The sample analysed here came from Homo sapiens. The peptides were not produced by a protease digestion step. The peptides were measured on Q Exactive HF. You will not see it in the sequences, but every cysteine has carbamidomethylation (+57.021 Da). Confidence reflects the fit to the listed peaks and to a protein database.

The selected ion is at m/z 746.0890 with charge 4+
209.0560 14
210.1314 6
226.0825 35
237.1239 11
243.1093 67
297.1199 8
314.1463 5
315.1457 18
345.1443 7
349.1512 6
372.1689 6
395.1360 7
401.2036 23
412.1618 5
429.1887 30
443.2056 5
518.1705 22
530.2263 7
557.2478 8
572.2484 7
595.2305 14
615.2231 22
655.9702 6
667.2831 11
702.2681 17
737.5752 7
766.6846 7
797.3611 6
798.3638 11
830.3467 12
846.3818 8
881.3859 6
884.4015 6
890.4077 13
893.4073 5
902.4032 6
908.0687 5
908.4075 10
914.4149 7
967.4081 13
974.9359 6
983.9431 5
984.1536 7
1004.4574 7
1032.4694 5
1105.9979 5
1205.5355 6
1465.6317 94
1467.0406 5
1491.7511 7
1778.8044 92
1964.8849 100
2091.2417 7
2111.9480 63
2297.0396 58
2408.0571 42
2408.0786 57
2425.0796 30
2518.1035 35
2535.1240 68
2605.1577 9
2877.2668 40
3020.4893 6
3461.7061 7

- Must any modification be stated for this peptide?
  Negative.

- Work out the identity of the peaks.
  226.0825 (b2-NH3), 243.1093 (b2), 314.1463 (QQG internal), 315.1457 (QW internal), 345.1443 (y2), 349.1512 (QGY internal), 372.1689 (WGQ internal), 412.1618 (b3-NH3), 429.1887 (b3), 443.2056 (QWQ internal), 530.2263 (y4), 557.2478 (b4), 667.2831 (y5), 797.3611 (y12++), 830.3467 (y6), 881.3859 (y14-NH3++), 967.4081 (y7), 1465.6317 (y11), 1778.8044 (y14), 1964.8849 (y15), 2111.9480 (y16), 2297.0396 (y18), 2408.0571 (y19-NH3), 2425.0796 (y19), 2535.1240 (y20-H2O)

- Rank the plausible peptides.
  NQWQQGQFWGQKPWSQHYHQGYY - 0.99